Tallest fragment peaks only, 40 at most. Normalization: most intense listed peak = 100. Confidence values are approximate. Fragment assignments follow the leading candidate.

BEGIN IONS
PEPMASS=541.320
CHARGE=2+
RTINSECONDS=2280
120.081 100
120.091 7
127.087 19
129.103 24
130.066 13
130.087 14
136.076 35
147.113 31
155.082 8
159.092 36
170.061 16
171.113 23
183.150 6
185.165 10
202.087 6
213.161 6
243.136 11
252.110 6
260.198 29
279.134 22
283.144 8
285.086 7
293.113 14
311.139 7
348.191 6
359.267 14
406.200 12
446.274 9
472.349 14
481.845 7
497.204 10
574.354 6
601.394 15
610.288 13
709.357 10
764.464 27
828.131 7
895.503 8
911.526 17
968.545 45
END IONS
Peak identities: 120.081 is imm F, 968.545 is y8, 136.076 is imm Y, 147.113 is y1, 260.198 is y2, 764.464 is y6, 129.103 is y1-H2O, 171.113 is b2, 911.526 is y7, 601.394 is y5, 293.113 is int. YE, 359.267 is y3, 130.087 is y1-NH3, 472.349 is y4, 610.288 is b5, 406.200 is int. YEL, 243.136 is int. EL, 185.165 is int. LV-CO, 497.204 is int. GFYE, 283.144 is int. FY-CO, 311.139 is int. FY, 213.161 is int. LV
Hits:
  IGFYELVLK (99%)
Calculated mass: 1080.6219 Da
Bonds covered: 8 of 8
Precursor neutral mass: 1080.625 Da
Stretches of unproven order: none

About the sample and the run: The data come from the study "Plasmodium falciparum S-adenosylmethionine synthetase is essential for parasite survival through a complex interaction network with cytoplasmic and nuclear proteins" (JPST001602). Enzyme: trypsin. Acquired with HCD fragmentation.